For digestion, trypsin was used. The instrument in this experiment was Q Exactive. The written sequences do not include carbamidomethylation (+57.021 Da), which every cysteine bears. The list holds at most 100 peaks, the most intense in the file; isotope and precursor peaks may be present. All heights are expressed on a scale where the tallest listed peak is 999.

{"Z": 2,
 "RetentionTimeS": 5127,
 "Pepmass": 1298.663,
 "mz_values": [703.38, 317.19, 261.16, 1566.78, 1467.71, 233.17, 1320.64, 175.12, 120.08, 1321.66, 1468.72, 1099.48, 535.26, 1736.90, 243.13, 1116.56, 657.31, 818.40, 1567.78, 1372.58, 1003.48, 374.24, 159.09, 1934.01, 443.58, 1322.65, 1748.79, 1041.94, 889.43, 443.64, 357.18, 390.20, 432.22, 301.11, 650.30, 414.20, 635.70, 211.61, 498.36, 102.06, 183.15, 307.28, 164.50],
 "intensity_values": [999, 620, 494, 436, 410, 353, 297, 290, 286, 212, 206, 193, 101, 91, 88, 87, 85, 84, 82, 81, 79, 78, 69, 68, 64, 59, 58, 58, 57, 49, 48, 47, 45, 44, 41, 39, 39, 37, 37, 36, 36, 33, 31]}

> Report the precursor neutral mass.
Subtract 1.00728 from the m/z and multiply the result by 2: 2595.311 Da.

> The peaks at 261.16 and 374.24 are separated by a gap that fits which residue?
Gap of 113.08 observed, consistent with residue mass 113.08 for leucine or isoleucine (L/I).

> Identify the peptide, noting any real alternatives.
IFIENGADGIVFGFLNADGTLDAAR
Confidence in the match: 0.99

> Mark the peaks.
102.06 is imm(E), 120.08 is imm(F), 175.12 is y(1), 233.17 is a(2), 243.13 is internal-IE, 261.16 is b(2), 301.11 is internal-ENG, 317.19 is y(3), 357.18 is internal-IEN, 374.24 is b(3), 390.20 is internal-FIE, 414.20 is internal-IENG, 432.22 is y(4), 657.31 is b(6)-NH3, 703.38 is y(7), 818.40 is y(8), 889.43 is y(9), 1003.48 is y(10), 1116.56 is y(11), 1320.64 is y(13), 1321.66 is y(13) isotope, 1467.71 is y(14), 1468.72 is y(14) isotope, 1566.78 is y(15), 1567.78 is y(15) isotope, 1736.90 is y(17)

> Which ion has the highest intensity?
Peak at m/z 703.38, assigned y(7): the last 7 residues (GTLDAAR), charge 1+.

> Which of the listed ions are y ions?
y1, y3, y4, y7, y8, y9, y10, y11, y13, y14, y15 and y17.

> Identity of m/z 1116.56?
The peak at m/z 1116.56 is assigned to y(11), which represents the last 11 residues (LNADGTLDAAR), charge 1+.

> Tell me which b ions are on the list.
b2 and b3.